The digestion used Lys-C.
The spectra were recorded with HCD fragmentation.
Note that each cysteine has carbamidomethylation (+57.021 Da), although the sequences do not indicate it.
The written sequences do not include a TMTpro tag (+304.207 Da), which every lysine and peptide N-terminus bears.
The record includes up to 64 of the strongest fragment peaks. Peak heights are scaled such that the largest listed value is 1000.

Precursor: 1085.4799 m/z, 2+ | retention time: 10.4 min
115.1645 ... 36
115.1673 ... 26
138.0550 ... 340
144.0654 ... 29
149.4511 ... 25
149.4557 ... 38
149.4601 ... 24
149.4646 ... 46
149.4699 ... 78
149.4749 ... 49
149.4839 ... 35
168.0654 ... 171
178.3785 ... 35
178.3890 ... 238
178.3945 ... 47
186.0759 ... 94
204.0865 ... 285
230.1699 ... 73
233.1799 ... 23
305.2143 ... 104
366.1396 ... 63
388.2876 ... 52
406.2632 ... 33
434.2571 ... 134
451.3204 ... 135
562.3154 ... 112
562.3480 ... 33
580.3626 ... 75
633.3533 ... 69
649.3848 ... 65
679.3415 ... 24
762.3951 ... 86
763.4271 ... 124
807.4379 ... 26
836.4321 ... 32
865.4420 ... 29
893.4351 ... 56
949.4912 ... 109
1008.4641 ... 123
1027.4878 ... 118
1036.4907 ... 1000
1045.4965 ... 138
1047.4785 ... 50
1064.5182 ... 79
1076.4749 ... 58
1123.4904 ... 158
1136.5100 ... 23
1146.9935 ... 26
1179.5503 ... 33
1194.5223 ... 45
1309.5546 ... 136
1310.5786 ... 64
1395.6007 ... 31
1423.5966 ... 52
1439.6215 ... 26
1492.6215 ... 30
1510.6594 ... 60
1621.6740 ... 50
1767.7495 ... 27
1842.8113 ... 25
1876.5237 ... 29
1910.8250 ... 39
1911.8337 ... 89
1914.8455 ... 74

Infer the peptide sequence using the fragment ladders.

For precursor m/z 1085.4799 and charge 2+: neutral mass 2168.945 Da.

From the N-terminus, the b series, with one proton (1.007) as its origin:
b1 434.2571: +433.2498 = E with the terminal +304.21
b2 562.3154: +128.0583 = Q
b3 633.3533: +71.0379 = A
b4 762.3951: +129.0418 = E
b5 893.4351: +131.0400 = M
b6 1008.4641: +115.0290 = D
b7 1123.4904: +115.0263 = D
b8 1194.5223: +71.0319 = A
b9 1309.5546: +115.0323 = D
b10 1423.5966: +114.0420 = N
From the end of the b ladder to the whole peptide (MH+, less water): 728.35 = an unassigned stretch

Sequence with mass gaps: EQAEMDDADN{728.35}.

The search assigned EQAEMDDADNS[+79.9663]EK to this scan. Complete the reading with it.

The gap of 728.35 is S[+79.9663]EK[+304.2071], calculated 728.343.
Peptide mass: 2168.943 Da (calculated).

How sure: very strong
Fragment annotation:
- intact tag, 305.2143
- a1, 406.2632
- b1, 434.2571
- y1, 451.3204
- b2, 562.3154
- y2-H2O, 562.3480
- y2, 580.3626
- b3, 633.3533
- y3-H3PO4, 649.3848
- b4, 762.3951
- y4-H3PO4, 763.4271
- a5, 865.4420
- b5, 893.4351
- y6-H3PO4, 949.4912
- b6, 1008.4641
- p-H3PO4 2+, 1036.4907
- y7-H3PO4, 1064.5182
- p-H2O 2+, 1076.4749
- b7, 1123.4904
- y8-H3PO4, 1179.5503
- b8, 1194.5223
- b9, 1309.5546
- y9-H3PO4, 1310.5786
- a10, 1395.6007
- b10, 1423.5966
- y10-H3PO4, 1439.6215
- b11-H3PO4, 1492.6215
- y11-H3PO4, 1510.6594
- b12-H3PO4, 1621.6740